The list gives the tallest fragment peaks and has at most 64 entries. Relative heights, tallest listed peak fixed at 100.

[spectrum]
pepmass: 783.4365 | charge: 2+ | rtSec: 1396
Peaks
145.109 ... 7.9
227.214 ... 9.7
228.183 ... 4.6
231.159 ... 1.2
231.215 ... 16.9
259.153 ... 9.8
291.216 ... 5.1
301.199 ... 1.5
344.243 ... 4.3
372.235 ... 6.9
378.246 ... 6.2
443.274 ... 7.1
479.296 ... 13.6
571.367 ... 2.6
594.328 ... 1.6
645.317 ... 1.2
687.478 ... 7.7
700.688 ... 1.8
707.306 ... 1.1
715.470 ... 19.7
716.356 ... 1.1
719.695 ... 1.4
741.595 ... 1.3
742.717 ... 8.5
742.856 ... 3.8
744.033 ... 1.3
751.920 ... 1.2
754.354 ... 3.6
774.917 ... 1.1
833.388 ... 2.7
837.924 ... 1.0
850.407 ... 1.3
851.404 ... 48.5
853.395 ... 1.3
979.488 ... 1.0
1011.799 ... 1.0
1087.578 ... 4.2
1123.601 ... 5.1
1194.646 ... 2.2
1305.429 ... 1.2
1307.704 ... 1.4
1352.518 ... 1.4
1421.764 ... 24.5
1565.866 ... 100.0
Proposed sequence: [iTRAQ4plex]-NIAK[iTRAQ4plex]PC[Carbamidomethyl]DTSK[iTRAQ4plex]
Assignment confidence: 0.99
Elemental formula: C58[13C]9H116N17[15N]3O20S
Calculated monoisotopic mass: 1564.8608 Da
Precursor mass error: -1.5 ppm
Explained intensity: 74%
Bonds covered: 9 of 9
Order taken from the database: none
Peak labels: 291.22 is y1 | 378.25 is y2 | 479.30 is y3 | 594.33 is y4 | 754.35 is y5 | 851.40 is y6 | 1123.60 is y7 | 1194.65 is y8 | 259.15 is b1 | 372.24 is b2 | 443.27 is b3 | 715.47 is b4 | 1087.58 is b7 | 833.39 is y6-H2O | 231.16 is a1 | 344.24 is a2 | 687.48 is a4 | 774.92 is precursor-NH3++ | 1565.87 is precursor | 645.32 is internal K[iTRAQ4plex]PC[Carbamidomethyl]D | 145.11 is whole tag

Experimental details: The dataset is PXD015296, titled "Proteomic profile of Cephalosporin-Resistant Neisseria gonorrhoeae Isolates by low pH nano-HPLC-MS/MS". organism=Neisseria gonorrhoeae. Sample details: material: cells; medium: GC agar; time: 20 h growth; extract: whole-cell lysate, tryptic peptides; itraq channels: reference strain ATCC 49226 (114) and three cephalosporin-resistant clinical isolates (115, 116, 117). Proteolytic enzyme: trypsin. What were the spectra measured on? Q Exactive.